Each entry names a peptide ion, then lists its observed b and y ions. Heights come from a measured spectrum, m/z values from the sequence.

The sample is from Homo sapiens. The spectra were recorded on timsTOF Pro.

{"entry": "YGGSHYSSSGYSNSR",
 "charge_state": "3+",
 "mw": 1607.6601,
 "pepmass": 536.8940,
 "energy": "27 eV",
 "mz": [376.1939,376.6536,463.2259,502.2045,622.7682,626.2892,665.2678,683.3107,694.7949,723.3057,770.3428,839.3318,857.3748,926.3639,944.4068,983.3854,1146.4487],
 "intensity": [100,59,74,34,79,23,35,24,53,28,31,31,65,22,24,9,15],
 "ion": ["y3","b7²⁺","y4","b5","y11²⁺","y5","b6","y6","y13²⁺","y14²⁺","y7","b8","y8","b9","y9","b10","b11"]}

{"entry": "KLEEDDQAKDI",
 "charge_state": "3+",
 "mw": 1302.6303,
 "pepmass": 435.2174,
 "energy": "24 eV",
 "mz": [371.2289,375.2238,446.2609,500.2715,574.3195,586.7751,615.2985,730.3254,804.3734,858.3840],
 "intensity": [65,100,48,25,37,83,48,55,38,6],
 "ion": ["b3","y3","y4","b4","y5","b10²⁺","b5","b6","y7","b7"]}

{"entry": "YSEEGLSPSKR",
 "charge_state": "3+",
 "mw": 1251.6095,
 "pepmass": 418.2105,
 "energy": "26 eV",
 "mz": [287.6690,390.2459,437.2431,487.2987,545.2804,574.3307,687.4148,744.4363,873.4789],
 "intensity": [32,33,58,100,24,45,20,54,45],
 "ion": ["y5²⁺","y3","y8²⁺","y4","y10²⁺","y5","y6","y7","y8"]}

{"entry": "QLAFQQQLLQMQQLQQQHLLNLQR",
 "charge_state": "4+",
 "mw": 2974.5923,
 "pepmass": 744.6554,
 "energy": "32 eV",
 "mz": [460.2554,530.3045,575.3280,588.3140,643.3886,695.8993,716.3726,756.4727,759.9286,823.9579,844.4312,889.4781,953.5074,957.5153,1010.0494,1066.5914,1070.5994,1130.6207,1149.6487,1194.6500,1198.6578,1277.7073,1518.8500],
 "intensity": [68,73,95,41,100,66,68,51,93,85,86,88,98,41,77,72,48,63,85,86,55,63,49],
 "ion": ["b4","y4","y9²⁺","b5","y5","y11²⁺","b6","y6","y12²⁺","y13²⁺","b7","y14²⁺","y15²⁺","b8","y16²⁺","y17²⁺","b9","y18²⁺","y9","y19²⁺","b10","y10","y12"]}

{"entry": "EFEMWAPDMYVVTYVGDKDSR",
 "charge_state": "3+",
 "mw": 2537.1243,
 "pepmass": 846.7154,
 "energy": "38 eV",
 "mz": [262.1510,277.1183,339.1643,377.1779,406.1609,505.2729,520.7540,537.2014,570.2882,619.8224,620.2998,677.3213,701.3541,723.2807,766.8743,776.3897,794.3178,872.9142,908.4327,939.4531,1001.4724,1006.3975,1040.5007,1066.9927,1131.5139,1139.5691,1238.6376,1401.7009],
 "intensity": [30,15,16,26,39,16,22,21,22,11,24,31,15,17,26,11,38,100,30,68,33,9,17,27,5,12,12,8],
 "ion": ["y2","b2","y6²⁺","y3","b3","y4","y9²⁺","b4","y10²⁺","y11²⁺","y5","y6","y12²⁺","b5","y13²⁺","y7","b6","y15²⁺","y16²⁺","y8","y17²⁺","b8","y9","y18²⁺","y19²⁺","y10","y11","y12"]}

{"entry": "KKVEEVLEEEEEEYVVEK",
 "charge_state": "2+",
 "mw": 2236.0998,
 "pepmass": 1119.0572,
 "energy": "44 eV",
 "mz": [375.2238,474.2922,713.4192,766.3981,826.5033,955.5459,1084.5885],
 "intensity": [100,88,96,36,71,83,77],
 "ion": ["y3","y4","b6","y6","b7","b8","b9"]}

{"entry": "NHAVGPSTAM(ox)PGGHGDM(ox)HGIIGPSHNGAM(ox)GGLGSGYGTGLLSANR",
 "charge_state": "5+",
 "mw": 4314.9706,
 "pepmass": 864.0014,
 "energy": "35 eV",
 "mz": [323.1462,360.1990,422.2146,447.2310,479.2361,540.2505,554.7909,560.3151,576.2889,663.3209,673.3992,730.4206,740.3812,831.4683,835.4057,888.4897,1051.5531,1108.5746,1124.0322,1180.5742],
 "intensity": [62,42,47,100,45,24,50,55,37,50,45,81,77,50,13,40,42,35,45,47],
 "ion": ["b3","y3","b4","y4","b5","b11²⁺","y11²⁺","y5","b6","b7","y6","y7","y16²⁺","y8","b9","y9","y10","y11","y24²⁺","y25²⁺"]}

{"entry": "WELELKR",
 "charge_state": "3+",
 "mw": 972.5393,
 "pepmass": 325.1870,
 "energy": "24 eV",
 "mz": [303.2139,316.1292,416.2980,545.3406,658.4246],
 "intensity": [50,97,39,100,30],
 "ion": ["y2","b2","y3","y4","y5"]}

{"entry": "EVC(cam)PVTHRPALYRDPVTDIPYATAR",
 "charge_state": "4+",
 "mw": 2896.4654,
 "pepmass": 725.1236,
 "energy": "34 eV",
 "mz": [339.6821,389.1489,418.2408,504.2614,574.2875,581.3042,585.2701,678.3569,737.8860,790.4117,791.4410,875.9598,896.4516,906.4680,945.9858,960.0047,1007.5156,1054.0231,1106.5841,1203.6368],
 "intensity": [71,100,78,6,78,69,31,96,24,51,55,61,45,36,64,41,41,57,17,29],
 "ion": ["y6²⁺","b3","y4","y9²⁺","b10²⁺","y5","b5","y6","y13²⁺","b13²⁺","y7","y15²⁺","b15²⁺","y8","b16²⁺","y17²⁺","y9","b18²⁺","y10","y11"]}

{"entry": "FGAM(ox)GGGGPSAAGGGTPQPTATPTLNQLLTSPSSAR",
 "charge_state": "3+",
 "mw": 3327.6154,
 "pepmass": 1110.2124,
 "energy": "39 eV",
 "mz": [517.2729,537.2126,604.3049,705.3526,793.4308,818.4366,906.3774,927.9996,977.4146,1059.5793,1396.7123],
 "intensity": [31,45,55,73,100,26,37,26,39,76,51],
 "ion": ["y5","b6","y6","y7","y15²⁺","y8","b11","y18²⁺","b12","y10","y30²⁺"]}

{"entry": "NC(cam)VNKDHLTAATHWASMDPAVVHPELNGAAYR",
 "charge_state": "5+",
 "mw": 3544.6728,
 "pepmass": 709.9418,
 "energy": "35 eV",
 "mz": [434.6902,537.2780,577.2746,616.2872,651.3209,747.3966,764.4050,893.4476,990.5003,1226.6277],
 "intensity": [100,40,84,35,45,44,34,62,50,29],
 "ion": ["b7²⁺","y5","b10²⁺","b5","y6","y14²⁺","y7","y8","y9","y11"]}

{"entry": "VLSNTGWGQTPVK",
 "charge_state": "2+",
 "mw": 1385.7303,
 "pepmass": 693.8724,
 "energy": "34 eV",
 "mz": [246.1812,343.2340,414.2347,444.2816,815.4410,872.4625,1174.5851],
 "intensity": [82,87,100,86,53,83,57],
 "ion": ["y2","y3","b4","y4","y7","y8","y11"]}